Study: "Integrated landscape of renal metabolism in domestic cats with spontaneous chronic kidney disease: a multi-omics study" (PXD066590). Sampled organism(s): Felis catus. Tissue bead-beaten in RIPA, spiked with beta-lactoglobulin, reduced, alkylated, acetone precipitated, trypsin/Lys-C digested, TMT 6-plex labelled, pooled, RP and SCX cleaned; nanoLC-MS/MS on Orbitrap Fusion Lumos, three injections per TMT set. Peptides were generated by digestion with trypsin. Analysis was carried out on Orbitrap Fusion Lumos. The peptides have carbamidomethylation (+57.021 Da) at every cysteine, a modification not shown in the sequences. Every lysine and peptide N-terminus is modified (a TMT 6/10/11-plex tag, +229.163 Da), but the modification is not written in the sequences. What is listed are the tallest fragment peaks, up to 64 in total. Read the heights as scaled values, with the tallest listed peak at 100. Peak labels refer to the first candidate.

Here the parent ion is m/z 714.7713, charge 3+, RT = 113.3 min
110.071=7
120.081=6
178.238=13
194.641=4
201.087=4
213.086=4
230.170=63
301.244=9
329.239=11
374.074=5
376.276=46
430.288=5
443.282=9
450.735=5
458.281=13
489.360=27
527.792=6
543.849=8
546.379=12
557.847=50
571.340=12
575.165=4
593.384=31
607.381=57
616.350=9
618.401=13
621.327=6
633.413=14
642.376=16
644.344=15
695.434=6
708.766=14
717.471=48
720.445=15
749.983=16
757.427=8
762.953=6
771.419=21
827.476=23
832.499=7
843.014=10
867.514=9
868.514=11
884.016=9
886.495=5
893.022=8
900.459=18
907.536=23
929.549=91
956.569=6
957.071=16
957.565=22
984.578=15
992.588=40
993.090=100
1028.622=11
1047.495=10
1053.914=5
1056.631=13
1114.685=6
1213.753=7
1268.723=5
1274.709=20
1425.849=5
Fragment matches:
376.276 y1+
489.360 y2+
618.401 y3+
717.471 y4+
832.499 y5+
929.549 y6+
1028.622 y7+
749.983 y9++
843.014 y11++
907.536 y12++
329.239 b1+
458.281 b2+
644.344 b4+
757.427 b5+
1114.685 b6+
557.847 b6++
1213.753 b7+
607.381 b7++
762.953 b10++
827.476 b11++
884.016 b12++
301.244 a1+
430.288 a2+
616.350 a4+
708.766 precursor-H2O+++
213.086 internal PD
230.170 whole tag
Candidate: VEGEIKVPDVELK, probability 99%
PTMs: only the fixed ones | Molecular formula: C89[13C]12H171N18[15N]3O28 | Share of listed intensity explained: 54% | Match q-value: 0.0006 | From protein: AHNAK nucleoprotein (AHNAK, A0ABI8ARF9) | Observed mass: 2141.292 Da | Residues whose order the peaks leave open: G3-E4
Another precursor seems to contribute: NVQAEEM(ox)VEFSSGLK [z=3] - b2+ 443.282, y3+ 546.379, b3+ 571.340, y4+ 633.413, b4+ 642.376, y5+ 720.445, b5+ 771.419, y6+ 867.514, b6+ 900.459, b7+ 1047.495